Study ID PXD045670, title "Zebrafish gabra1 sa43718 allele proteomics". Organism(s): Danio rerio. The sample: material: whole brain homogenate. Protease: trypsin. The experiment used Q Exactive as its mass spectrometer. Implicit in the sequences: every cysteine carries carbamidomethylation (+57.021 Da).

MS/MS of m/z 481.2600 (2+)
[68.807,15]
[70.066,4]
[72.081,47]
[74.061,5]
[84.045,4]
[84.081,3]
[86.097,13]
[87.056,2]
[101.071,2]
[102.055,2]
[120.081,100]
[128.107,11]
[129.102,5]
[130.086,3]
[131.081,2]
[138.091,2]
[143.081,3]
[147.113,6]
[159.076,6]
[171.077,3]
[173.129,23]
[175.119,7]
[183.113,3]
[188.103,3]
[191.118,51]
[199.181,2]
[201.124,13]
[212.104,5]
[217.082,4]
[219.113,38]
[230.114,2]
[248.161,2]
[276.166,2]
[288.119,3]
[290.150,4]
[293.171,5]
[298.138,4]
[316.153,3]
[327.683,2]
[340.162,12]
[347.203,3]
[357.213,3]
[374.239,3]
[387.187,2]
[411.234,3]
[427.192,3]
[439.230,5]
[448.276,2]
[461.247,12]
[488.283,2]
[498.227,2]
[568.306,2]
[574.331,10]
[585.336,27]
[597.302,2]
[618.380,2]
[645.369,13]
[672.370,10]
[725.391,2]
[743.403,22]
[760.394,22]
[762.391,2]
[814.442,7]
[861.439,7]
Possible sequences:
* FAASPNQVK - confident
Modifications: none
Molecular formula: C43H68N12O13
Calculated mass: 960.5029 Da
Matched intensity: 66%
Neutral mass: 960.505 Da
Stretches of unproven order: Q7-V8
Fragment matches: 70.066 -> immonium P, 72.081 -> immonium V, 84.045 -> immonium Q-NH3, 84.081 -> immonium K-NH3, 87.056 -> immonium N, 101.071 -> immonium Q, 120.081 -> immonium F, 129.102 -> y1-H2O+, 130.086 -> y1-NH3+, 131.081 -> int(AS-CO), 143.081 -> int(AA), 147.113 -> y1+, 159.076 -> int(AS), 191.118 -> a2+, 212.104 -> int(PN), 219.113 -> b2+, 230.114 -> int(AAS), 290.150 -> b3+, 293.171 -> y5++, 327.683 -> y6-H2O++, 340.162 -> int(PNQ), 357.213 -> y3-NH3+, 374.239 -> y3+, 427.192 -> int(SPNQ), 439.230 -> int(PNQV), 488.283 -> y4+, 568.306 -> y5-NH3+, 585.336 -> y5+, 672.370 -> y6+, 725.391 -> y7-H2O+, 743.403 -> y7+, 814.442 -> y8+